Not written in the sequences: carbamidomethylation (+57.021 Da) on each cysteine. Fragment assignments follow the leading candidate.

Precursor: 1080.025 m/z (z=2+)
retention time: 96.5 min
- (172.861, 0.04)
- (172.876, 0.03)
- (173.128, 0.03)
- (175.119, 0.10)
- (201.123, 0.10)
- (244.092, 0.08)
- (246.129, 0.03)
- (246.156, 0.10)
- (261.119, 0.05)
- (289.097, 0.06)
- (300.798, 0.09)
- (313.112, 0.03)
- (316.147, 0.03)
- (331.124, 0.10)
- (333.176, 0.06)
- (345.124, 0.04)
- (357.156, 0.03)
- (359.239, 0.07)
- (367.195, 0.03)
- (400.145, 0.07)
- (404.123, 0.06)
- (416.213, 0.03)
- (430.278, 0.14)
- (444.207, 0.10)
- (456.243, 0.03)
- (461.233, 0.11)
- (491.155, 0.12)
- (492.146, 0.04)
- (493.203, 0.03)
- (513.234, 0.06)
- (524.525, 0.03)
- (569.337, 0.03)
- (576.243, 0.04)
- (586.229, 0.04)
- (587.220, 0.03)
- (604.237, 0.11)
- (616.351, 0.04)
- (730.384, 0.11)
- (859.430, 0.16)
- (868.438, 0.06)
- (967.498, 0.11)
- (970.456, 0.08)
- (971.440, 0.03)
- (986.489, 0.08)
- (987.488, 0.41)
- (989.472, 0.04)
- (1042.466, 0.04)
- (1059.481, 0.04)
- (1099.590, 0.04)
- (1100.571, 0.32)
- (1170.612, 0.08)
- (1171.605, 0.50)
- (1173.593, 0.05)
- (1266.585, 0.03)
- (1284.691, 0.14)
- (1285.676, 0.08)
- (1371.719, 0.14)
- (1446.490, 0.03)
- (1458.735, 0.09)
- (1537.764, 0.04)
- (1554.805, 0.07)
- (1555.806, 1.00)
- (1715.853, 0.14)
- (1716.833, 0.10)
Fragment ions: 175.12 y1 | 246.16 y2 | 359.24 y3 | 430.28 y4 | 616.35 y6 | 730.38 y7 | 859.43 y8 | 987.49 y9 | 1100.57 y10 | 1171.61 y11 | 1284.69 y12 | 1371.72 y13 | 1458.74 y14 | 1555.81 y15 | 1715.85 y16 | 201.12 b2 | 316.15 b3 | 444.21 b4 | 604.24 b5 | 1059.48 b10 | 970.46 y9-NH3 | 971.44 y18-NH3²⁺ | 586.23 b5-H2O | 587.22 b5-NH3 | 1042.47 b10-NH3 | 173.13 a2 | 416.21 a4 | 576.24 a5 | 244.09 internal DQ | 289.10 internal QC | 313.11 internal SDQ-H2O | 331.12 internal SDQ | 345.12 internal CPS | 404.12 internal DQC | 456.24 internal PSSLA | 491.16 internal SDQC
Top hit: ISDQCPSSLAIQENAN[Deamidated]ALAR
Match confidence: 95%
Modifications: deamidation on N16
Intensity explained: 75%
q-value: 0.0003
Species: Rattus norvegicus

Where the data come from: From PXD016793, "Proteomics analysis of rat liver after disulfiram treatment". The material is from Rattus norvegicus. Recorded for this sample: strain: Sprague-Dawley; material: liver; treatment: none (standard diet alone); dose: 0 mg/kg body weight; medium: standard diet; time: 12 weeks. Digestion: trypsin. These are HCD spectra acquired on Q Exactive.